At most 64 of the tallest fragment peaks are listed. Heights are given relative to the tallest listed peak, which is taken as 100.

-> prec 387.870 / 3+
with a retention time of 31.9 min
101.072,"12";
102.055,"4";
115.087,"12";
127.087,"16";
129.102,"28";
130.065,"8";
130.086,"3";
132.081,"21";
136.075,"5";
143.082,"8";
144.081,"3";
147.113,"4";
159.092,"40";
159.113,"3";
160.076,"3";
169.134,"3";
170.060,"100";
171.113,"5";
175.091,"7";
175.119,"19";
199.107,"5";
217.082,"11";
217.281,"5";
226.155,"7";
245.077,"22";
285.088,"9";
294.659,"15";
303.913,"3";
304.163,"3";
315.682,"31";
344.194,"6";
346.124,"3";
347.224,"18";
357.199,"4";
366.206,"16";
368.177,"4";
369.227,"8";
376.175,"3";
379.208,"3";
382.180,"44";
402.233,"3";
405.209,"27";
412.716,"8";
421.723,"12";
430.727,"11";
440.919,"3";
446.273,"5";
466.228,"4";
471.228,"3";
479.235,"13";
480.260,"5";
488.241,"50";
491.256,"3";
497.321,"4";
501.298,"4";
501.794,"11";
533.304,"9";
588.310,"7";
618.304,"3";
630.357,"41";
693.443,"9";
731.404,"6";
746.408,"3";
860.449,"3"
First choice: TTVETKEPEK (strong, 95%)
Modifications: none; Calculated monoisotopic mass: 1160.5925 Da; Backbone bonds with an ion: 5 of 9; From protein: Rab GDP dissociation inhibitor beta (Gdi2, Q61598); Position in protein: 355-364; Organism: Mus musculus; Order not shown by the fragments: K6-E9
Fragment ions: 102.06 (immonium E), 129.10 (y1-H2O), 130.09 (y1-NH3), 147.11 (y1), 315.68 (y5++), 357.20 (y6-H2O++), 366.21 (y6++), 421.72 (y7-H2O++), 430.73 (y7++), 480.26 (y8++), 630.36 (y5), 731.40 (y6), 860.45 (y7)

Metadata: The sample analysed here came from Mus musculus. The sample: genotype: wild type; health: healthy. For digestion, trypsin was used. Mass spectrometer Q Exactive HF-X, fragmentation HCD.